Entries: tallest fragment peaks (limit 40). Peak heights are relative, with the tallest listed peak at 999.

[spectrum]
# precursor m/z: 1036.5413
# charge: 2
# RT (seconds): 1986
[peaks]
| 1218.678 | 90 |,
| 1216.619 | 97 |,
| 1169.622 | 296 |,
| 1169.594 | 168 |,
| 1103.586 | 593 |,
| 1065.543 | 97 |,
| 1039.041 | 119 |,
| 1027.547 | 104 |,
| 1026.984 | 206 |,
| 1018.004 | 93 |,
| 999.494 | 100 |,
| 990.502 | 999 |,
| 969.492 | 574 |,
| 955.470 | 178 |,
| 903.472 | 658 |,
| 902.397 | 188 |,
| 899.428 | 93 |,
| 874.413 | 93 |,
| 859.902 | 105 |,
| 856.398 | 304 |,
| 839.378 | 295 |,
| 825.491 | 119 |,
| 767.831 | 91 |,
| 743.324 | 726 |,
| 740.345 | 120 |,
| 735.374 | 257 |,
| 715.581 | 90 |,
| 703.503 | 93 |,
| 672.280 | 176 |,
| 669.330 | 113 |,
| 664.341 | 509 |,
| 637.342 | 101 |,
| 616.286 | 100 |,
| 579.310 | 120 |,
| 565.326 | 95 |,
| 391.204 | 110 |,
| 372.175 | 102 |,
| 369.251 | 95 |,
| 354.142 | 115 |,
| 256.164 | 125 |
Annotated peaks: y(10) = 990.502, b(7) = 743.324, y(9) = 903.472, y(11) = 1103.586, b(9) = 969.492, y(6) = 664.341, b(8) = 856.398, b(8)-NH3 = 839.378, y(7) = 735.374, b(11) = 1169.594, b(3) = 256.164, precursor-H2O²⁺ = 1027.547, internal LEE = 372.175, b(10)-NH3 = 1065.543
Best candidate: AALEENDILISPAAPSAAYR (prob. 90%)
PTMs: none; Precursor mass error: +4.6 ppm; Bonds covered: 8 of 19; Neutral mass: 2071.068 Da

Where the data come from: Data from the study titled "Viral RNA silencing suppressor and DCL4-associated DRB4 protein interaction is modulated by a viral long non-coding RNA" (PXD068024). Organism: Nicotiana benthamiana. Agroinfiltrated leaves; biotin 200 µM for 6 h; RIPA lysis, desalting, streptavidin bead enrichment, on-bead trypsin digestion; nanoElute 2 with timsTOF Pro 2, DDA. Anti-Flag immunoprecipitation runs on Q Exactive Plus. Recorded for this sample: material: leaf; treatment: TurboID-EYFP-p14 (bait); extract: streptavidin enrichment of biotinylated proteins; dose: 200 µM biotin; time: 40 h post-infiltration plus 6 h biotin; method: timsTOF Pro 2, DDA. Peptides were generated by digestion with trypsin.